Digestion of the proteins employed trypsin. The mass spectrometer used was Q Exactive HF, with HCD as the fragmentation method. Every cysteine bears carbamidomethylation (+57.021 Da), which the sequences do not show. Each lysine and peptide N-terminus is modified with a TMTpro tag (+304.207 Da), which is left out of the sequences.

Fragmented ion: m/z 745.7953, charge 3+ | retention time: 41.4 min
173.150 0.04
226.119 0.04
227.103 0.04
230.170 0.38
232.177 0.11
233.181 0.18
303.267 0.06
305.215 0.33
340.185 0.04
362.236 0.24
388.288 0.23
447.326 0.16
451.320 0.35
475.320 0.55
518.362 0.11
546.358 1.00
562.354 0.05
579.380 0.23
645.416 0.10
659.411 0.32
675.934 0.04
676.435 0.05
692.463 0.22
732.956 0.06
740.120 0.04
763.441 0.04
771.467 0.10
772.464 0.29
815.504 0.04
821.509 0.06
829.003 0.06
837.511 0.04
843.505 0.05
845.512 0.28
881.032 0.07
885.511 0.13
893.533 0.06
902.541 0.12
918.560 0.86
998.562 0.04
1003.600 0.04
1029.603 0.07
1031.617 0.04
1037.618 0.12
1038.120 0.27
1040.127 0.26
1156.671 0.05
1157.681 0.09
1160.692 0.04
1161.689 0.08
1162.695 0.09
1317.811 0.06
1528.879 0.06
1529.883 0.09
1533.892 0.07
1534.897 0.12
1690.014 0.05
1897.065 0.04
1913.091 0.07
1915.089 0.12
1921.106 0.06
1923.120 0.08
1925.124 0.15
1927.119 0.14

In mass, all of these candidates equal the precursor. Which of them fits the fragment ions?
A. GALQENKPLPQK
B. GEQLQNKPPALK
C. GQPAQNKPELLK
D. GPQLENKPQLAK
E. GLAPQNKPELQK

Best fit: E
Count the b and y ions that match: 8 for A, 2 for B, 2 for C, 2 for D and 19 for E.

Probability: 99%
Fragment ions: 226.119: PQ internal | 227.103: PE internal | 305.215: whole tag | 340.185: PEL internal | 362.236: b(1) | 447.326: a(2) | 451.320: y(1) | 475.320: b(2) | 518.362: a(3) | 546.358: b(3) | 562.354: y(2)-NH3 | 579.380: y(2) | 659.411: b(7)++ | 675.934: y(6)++ | 676.435: y(6)++ iso1 | 692.463: y(3) | 732.956: y(7)++ | 740.120: precursor-NH3+++ | 771.467: b(5) | 772.464: b(9)++ | 821.509: y(4) | 829.003: b(10)++ | 845.512: y(9)++ | 881.032: y(10)++ | 885.511: b(6) | 918.560: y(5) | 998.562: PQNKPE internal | 1317.811: b(7) | 1690.014: y(9)